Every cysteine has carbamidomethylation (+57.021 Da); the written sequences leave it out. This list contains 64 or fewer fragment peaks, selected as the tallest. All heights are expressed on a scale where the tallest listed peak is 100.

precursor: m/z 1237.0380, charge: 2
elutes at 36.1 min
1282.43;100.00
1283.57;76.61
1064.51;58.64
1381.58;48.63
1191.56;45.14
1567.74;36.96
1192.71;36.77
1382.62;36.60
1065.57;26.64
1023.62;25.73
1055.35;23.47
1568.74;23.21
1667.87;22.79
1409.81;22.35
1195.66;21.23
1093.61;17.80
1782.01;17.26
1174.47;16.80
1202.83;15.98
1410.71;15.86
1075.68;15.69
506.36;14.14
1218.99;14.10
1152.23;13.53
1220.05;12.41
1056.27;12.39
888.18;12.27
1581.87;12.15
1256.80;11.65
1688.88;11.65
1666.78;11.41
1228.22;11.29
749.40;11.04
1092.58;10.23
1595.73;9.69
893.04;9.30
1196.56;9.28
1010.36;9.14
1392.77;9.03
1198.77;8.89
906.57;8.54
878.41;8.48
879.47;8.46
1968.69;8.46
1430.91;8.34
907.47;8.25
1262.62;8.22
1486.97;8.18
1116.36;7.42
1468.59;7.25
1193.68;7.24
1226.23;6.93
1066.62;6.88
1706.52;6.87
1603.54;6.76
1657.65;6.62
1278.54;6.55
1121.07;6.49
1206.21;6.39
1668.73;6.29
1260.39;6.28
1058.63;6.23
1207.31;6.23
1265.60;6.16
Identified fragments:
y11: 1282.43
y11 isotope: 1283.57
y9: 1064.51
y12: 1381.58
b11: 1191.56
y13: 1567.74
b11 isotope: 1192.71
y12 isotope: 1382.62
y9 isotope: 1065.57
y17++: 1023.62
y13 isotope: 1568.74
b13: 1409.81
y10: 1195.66
y15: 1782.01
b13 isotope: 1410.71
y4: 506.36
y14: 1666.78
parent-H2O++: 1228.22
y6: 749.40
b10: 1092.58
b15: 1595.73
y10 isotope: 1196.56
b9: 906.57
y7: 878.41
b12: 1278.54
y11-NH3: 1265.60
Putative IDs:
* GADAIYTDVWVSMGEEDQMAER (very high, 99%)
PTMs: none
Molecular formula: C104H157N27O39S2
Calculated monoisotopic mass: 2472.0573 Da
Mass error: +1.7 ppm
Share of listed intensity explained: 64%
Bond coverage: 11 of 21
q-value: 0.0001
Neutral mass: 2472.061 Da

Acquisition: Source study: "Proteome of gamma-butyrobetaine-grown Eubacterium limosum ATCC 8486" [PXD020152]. The sample was taken from Eubacterium limosum. Conditions of this sample: strain: ATCC 8486; genome: CP019962.1; material: cells; treatment: gamma-butyrobetaine as growth substrate; dose: 50 mM; medium: defined anaerobic low salt medium. Digestion of the proteins employed trypsin. Instrument used: Orbitrap Fusion. The fragment scans are low resolution (about ±0.5 m/z).